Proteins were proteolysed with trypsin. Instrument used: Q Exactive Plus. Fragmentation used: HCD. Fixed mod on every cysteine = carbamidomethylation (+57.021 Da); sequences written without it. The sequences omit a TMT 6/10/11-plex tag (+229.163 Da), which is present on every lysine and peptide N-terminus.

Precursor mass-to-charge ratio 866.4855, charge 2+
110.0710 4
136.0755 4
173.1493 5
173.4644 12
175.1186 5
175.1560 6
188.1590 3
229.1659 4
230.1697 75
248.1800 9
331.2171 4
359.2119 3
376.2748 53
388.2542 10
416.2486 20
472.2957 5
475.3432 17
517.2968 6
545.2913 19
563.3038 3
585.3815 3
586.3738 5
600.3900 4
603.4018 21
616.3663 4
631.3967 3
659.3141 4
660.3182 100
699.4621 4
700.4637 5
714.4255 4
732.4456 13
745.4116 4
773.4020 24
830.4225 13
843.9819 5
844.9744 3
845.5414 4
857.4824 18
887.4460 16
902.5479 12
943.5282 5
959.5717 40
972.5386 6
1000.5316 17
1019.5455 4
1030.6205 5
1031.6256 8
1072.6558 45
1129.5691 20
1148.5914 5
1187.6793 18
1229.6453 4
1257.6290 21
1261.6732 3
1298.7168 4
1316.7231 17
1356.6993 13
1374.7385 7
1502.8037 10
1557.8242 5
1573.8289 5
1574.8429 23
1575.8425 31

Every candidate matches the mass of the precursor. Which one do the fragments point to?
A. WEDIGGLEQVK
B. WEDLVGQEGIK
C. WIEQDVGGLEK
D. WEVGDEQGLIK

Result: A, WEDIGGLEQVK.

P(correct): 0.99
What each peak is:
| m/z | ion |
|---|---|
| 660.3182 | b3 |
| 230.1697 | cleaved tag |
| 376.2748 | y1 |
| 1072.6558 | y8 |
| 959.5717 | y7 |
| 773.4020 | b4 |
| 1257.6290 | b9 |
| 603.4018 | y3 |
| 1129.5691 | b8 |
| 416.2486 | b1 |
| 545.2913 | b2 |
| 1187.6793 | y9 |
| 857.4824 | p-H2O^2+ |
| 1316.7231 | y10 |
| 475.3432 | y2 |
| 1000.5316 | b7 |
| 887.4460 | b6 |
| 1356.6993 | b10 |
| 732.4456 | y4 |
| 830.4225 | b5 |
| 902.5479 | y6 |
| 388.2542 | a1 |
| 972.5386 | a7 |
| 517.2968 | a2 |
| 586.3738 | y3-NH3 |
| 1298.7168 | y10-H2O |
| 745.4116 | a4 |